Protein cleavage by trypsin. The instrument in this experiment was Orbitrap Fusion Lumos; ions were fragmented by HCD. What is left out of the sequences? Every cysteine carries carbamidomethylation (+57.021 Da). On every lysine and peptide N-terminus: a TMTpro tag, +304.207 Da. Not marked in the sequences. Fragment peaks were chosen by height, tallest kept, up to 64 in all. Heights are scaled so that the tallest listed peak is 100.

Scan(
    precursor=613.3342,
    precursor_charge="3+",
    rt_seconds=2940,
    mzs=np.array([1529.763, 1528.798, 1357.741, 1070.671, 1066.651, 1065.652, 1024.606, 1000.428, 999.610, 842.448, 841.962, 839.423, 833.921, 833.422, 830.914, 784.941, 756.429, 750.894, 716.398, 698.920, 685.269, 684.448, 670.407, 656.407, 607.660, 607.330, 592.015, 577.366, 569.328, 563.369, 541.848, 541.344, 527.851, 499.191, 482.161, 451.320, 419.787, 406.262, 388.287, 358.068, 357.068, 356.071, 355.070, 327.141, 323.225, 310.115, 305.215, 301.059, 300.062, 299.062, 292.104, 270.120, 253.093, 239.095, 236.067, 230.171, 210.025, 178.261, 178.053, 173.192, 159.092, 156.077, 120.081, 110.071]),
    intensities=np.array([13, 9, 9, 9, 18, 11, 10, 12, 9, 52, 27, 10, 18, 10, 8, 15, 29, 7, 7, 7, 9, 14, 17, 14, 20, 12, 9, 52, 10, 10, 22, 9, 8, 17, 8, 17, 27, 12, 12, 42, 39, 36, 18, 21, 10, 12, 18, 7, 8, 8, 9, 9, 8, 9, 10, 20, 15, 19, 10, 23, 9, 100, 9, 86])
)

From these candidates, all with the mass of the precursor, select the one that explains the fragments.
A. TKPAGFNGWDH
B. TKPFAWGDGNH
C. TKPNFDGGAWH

B

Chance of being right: 0.99
Peak assignments: y1 156.077, immonium H 110.071, b5++ 577.366, b8++ 756.429, b2++ 419.787, b10++ 841.962, b4++ 541.848, y3 327.141, parent-NH3+++ 607.660, whole tag 305.215, b6++ 670.407, y5 499.191, b9++ 784.941, parent-H2O+++ 607.330, y3-NH3 310.115, b1 406.262, y9 1000.428, b4-NH3 1065.652, y6 685.269, immonium F 120.081, immonium W 159.092, y2 270.120, y2-NH3 253.093, y5-NH3 482.161, b7++ 698.920